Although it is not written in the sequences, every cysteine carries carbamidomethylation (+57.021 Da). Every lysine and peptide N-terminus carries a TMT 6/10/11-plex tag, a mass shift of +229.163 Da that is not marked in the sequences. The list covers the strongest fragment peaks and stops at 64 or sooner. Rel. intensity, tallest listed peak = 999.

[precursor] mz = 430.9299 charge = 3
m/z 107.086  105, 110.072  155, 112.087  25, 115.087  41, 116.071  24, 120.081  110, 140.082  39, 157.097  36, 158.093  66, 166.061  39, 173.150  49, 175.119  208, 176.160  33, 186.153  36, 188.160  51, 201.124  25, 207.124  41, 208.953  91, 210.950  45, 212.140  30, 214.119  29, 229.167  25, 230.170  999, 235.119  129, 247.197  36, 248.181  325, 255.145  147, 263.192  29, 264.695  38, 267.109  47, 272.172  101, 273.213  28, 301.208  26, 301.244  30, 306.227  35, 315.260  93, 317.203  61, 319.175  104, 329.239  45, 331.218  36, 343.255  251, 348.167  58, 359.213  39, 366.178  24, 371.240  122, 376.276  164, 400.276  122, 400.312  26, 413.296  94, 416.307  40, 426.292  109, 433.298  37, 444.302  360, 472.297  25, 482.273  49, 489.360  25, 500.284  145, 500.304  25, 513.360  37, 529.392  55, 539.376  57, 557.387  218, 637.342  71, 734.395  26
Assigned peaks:
| m/z | ion |
|---|---|
| 175.12 | y1 +R |
| 272.17 | y2 +P |
| 371.24 | y3 +V |
| 500.28 | y4 +E |
| 637.34 | y5 +H |
| 319.18 | y5++ |
| 734.40 | y6 +P |
| 343.26 | b1 +L |
| 444.30 | b2 +T |
| 557.39 | b3 +I |
| 158.09 | y1-NH3 |
| 255.15 | y2-NH3 |
| 482.27 | y4-H2O |
| 426.29 | b2-H2O |
| 539.38 | b3-H2O |
| 315.26 | a1 |
| 416.31 | a2 |
| 529.39 | a3 |
| 207.12 | internal PH-CO |
| 235.12 | internal PH |
| 267.11 | internal HE |
| 348.17 | internal HEV-H2O |
| 366.18 | internal HEV |
| 110.07 | immonium H |
| 112.09 | immonium R-NH3 |
| 230.17 | cleaved tag |
Peptide call: LTIPHEVPR
Match probability: 99%
PTMs: only the fixed ones
Theoretical neutral mass: 1289.7659 Da
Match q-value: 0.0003
From protein: DNA2/NAM7 helicase helicase domain-containing protein (EMIHUDRAFT_123833, R1EKH5)
Location: 153-161
Neutral mass: 1289.768 Da
Residues whose order the peaks leave open: none

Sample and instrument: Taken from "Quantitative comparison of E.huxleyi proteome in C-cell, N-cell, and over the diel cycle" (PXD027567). Derived from Emiliania huxleyi. Cleaved with trypsin. Acquisition: HCD on Q Exactive HF.